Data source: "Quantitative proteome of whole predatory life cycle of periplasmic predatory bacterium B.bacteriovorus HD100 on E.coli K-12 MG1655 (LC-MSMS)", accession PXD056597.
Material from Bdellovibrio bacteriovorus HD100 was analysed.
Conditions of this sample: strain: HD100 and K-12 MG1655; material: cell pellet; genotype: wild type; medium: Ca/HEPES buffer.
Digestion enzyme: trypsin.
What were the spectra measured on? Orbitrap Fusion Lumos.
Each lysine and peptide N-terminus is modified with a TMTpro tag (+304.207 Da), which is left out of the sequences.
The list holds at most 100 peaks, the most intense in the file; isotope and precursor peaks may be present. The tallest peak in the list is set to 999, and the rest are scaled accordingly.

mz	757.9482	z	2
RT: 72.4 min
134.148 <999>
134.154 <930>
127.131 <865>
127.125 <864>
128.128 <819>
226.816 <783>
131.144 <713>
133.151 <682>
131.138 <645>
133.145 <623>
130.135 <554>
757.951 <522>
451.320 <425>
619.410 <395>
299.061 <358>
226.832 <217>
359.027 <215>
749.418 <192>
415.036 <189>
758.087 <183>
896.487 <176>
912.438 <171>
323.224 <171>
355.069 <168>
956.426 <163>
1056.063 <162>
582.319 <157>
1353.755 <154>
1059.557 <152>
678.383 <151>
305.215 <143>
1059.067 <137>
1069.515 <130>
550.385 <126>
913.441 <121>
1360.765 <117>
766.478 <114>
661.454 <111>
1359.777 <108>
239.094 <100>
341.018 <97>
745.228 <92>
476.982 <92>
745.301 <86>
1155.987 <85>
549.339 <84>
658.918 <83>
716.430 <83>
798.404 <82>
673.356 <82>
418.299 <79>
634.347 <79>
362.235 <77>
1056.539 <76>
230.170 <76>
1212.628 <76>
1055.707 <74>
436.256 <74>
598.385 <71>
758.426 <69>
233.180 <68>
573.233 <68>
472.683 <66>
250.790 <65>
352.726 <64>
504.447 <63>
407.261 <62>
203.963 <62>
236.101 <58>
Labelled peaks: {"451.320": "y1 +K", "619.410": "y3 +PA", "766.478": "y4 +F", "436.256": "b1 +M", "549.339": "b2 +I", "678.383": "b3 +E", "749.418": "b4 +A", "896.487": "b5 +F", "757.951": "precursor++", "305.215": "tag ion", "127.125": "reporter ion", "127.131": "reporter ion", "128.128": "reporter ion", "130.135": "reporter ion", "131.138": "reporter ion", "131.144": "reporter ion", "133.145": "reporter ion", "133.151": "reporter ion", "134.148": "reporter ion", "134.154": "reporter ion"}
First choice: MIEAFPAK
Chance of being right: 99%
Modified residues: only the fixed ones; Chemical formula: C58[13C]14H117N11[15N]4O17S; Intensity explained: 62%; Cleavages seen: 6 of 7; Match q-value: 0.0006; Protein match: Pmm protein (pmm, Q6MRQ8); Location: 388-395